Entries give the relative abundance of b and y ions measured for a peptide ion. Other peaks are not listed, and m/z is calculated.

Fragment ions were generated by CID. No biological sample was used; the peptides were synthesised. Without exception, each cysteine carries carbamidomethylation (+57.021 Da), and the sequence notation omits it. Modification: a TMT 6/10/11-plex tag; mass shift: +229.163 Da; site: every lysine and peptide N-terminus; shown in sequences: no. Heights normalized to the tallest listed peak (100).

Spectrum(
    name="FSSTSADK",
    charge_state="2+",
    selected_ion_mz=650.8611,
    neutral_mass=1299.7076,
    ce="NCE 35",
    mzs=[375.713, 376.276, 377.239, 464.271, 491.303, 551.303, 562.340, 739.382, 750.419, 810.419, 837.452, 924.484, 925.446],
    intensities=[4, 88, 25, 11, 8, 8, 11, 18, 8, 8, 11, 33, 100],
    assignment=["y5++", "y1", "b1", "b2", "y2", "b3", "y3", "b5", "y5", "b6", "y6", "y7", "b7"]
)

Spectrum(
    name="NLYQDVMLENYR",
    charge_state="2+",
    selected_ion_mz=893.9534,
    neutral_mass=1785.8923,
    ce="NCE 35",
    mzs=[338.182, 344.213, 452.225, 457.297, 581.268, 620.361, 694.352, 748.419, 825.392, 863.446, 924.461, 962.514, 1039.488, 1093.555, 1167.546, 1206.639, 1330.610, 1335.682, 1443.694, 1449.724, 1612.788],
    intensities=[2, 22, 16, 23, 6, 22, 9, 17, 16, 81, 100, 30, 19, 29, 23, 16, 34, 19, 15, 6, 6],
    assignment=["y2", "b1", "y3", "b2", "y4", "b3", "y5", "b4", "y6", "b5", "y7", "b6", "y8", "b7", "y9", "b8", "y10", "b9", "y11", "b10", "b11"]
)

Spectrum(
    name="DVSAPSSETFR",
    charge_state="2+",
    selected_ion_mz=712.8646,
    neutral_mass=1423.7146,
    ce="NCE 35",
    mzs=[322.187, 345.197, 423.235, 444.266, 447.719, 531.298, 552.278, 602.335, 639.310, 699.387, 726.342, 786.419, 823.394, 873.452, 894.432, 981.464, 1002.494, 1080.532, 1103.542, 1250.610],
    intensities=[5, 80, 42, 36, 1, 53, 8, 100, 5, 4, 5, 19, 99, 14, 36, 98, 59, 86, 26, 17],
    assignment=["y2", "b1", "y3", "b2", "y8++", "b3", "y4", "b4", "y5", "b5", "y6", "b6", "y7", "b7", "y8", "y9", "b8", "y10", "b9", "b10"]
)

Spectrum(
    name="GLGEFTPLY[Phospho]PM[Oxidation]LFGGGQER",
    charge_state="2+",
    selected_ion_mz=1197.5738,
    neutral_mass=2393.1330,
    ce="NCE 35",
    mzs=[400.276, 432.220, 457.297, 489.242, 546.263, 586.340, 603.284, 675.781, 732.323, 733.408, 750.353, 831.373, 834.456, 863.437, 904.908, 931.509, 969.429, 1010.472, 1044.593, 1054.482, 1107.525, 1287.622, 1350.555, 1384.675, 1463.639, 1531.711, 1560.692, 1644.795, 1661.739, 1791.863, 1808.808, 1848.885, 1905.906, 1937.850, 1994.872],
    intensities=[6, 1, 10, 4, 4, 36, 16, 1, 2, 49, 18, 1, 86, 13, 4, 1, 2, 4, 38, 4, 100, 51, 11, 3, 7, 3, 56, 12, 18, 10, 7, 3, 3, 1, 2],
    assignment=["b2", "y3", "b3", "y4", "y5", "b4", "y6", "y11++", "y12++", "b5", "y7", "y14++", "b6", "y8", "y15++", "b7", "y16++", "y9", "b8", "y18++", "y10", "b9", "y11", "b10", "y12", "b11", "y13", "b12", "y14", "b13", "y15", "b14", "b15", "y16", "y17"]
)

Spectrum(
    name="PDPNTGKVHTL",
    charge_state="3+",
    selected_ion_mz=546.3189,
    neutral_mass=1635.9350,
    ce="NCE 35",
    mzs=[233.150, 370.208, 413.771, 442.250, 469.277, 492.806, 584.840, 598.353, 634.374, 653.346, 702.904, 754.393, 826.535],
    intensities=[2, 5, 2, 100, 27, 5, 13, 71, 33, 4, 11, 1, 4],
    assignment=["y2", "y3", "y5++", "b2", "y4", "y7++", "b7++", "y9++", "b8++", "b4", "b9++", "b5", "y5"]
)

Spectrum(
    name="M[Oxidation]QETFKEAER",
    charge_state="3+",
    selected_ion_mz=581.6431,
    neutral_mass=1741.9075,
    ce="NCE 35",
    mzs=[375.199, 555.311, 684.865, 784.905],
    intensities=[40, 60, 60, 100],
    assignment=["y3", "y7++", "b7++", "b9++"]
)

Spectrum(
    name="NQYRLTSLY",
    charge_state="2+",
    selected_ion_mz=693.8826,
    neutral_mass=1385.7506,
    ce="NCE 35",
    mzs=[295.165, 344.213, 382.197, 396.222, 452.764, 472.272, 503.288, 546.804, 596.329, 603.346, 635.335, 752.430, 791.436, 904.520, 915.493, 1005.568, 1043.552, 1092.600, 1205.684],
    intensities=[5, 13, 4, 28, 5, 27, 14, 68, 2, 100, 17, 9, 5, 3, 17, 7, 14, 10, 5],
    assignment=["y2", "b1", "y3", "b4++", "b5++", "b2", "b6++", "b7++", "y5", "b8++", "b3", "y6", "b4", "b5", "y7", "b6", "y8", "b7", "b8"]
)

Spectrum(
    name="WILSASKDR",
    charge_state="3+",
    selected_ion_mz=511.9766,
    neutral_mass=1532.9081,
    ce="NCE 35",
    mzs=[175.119, 367.722, 403.240, 416.250, 446.756, 503.298, 529.334, 559.840, 622.892, 642.418, 680.405, 729.450, 800.487, 892.505, 1005.589],
    intensities=[20, 1, 2, 9, 2, 4, 13, 19, 7, 9, 100, 4, 2, 2, 1],
    assignment=["y1", "y4++", "y5++", "b1", "y6++", "y7++", "b2", "y8++", "b7++", "b3", "b8++", "b4", "b5", "y6", "y7"]
)

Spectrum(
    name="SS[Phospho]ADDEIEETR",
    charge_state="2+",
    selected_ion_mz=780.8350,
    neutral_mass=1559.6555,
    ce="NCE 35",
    mzs=[276.167, 317.202, 388.693, 405.209, 484.201, 503.720, 534.252, 555.238, 647.336, 670.265, 785.292, 891.405, 914.334, 1006.432, 1027.418, 1077.469, 1156.461, 1244.468, 1285.503, 1386.551],
    intensities=[45, 9, 2, 18, 14, 2, 18, 5, 37, 49, 8, 75, 24, 21, 16, 100, 14, 5, 28, 4],
    assignment=["y2", "b1", "y6++", "y3", "b2", "y8++", "y4", "b3", "y5", "b4", "b5", "y7", "b6", "y8", "b7", "y9", "b8", "y10", "b9", "b10"]
)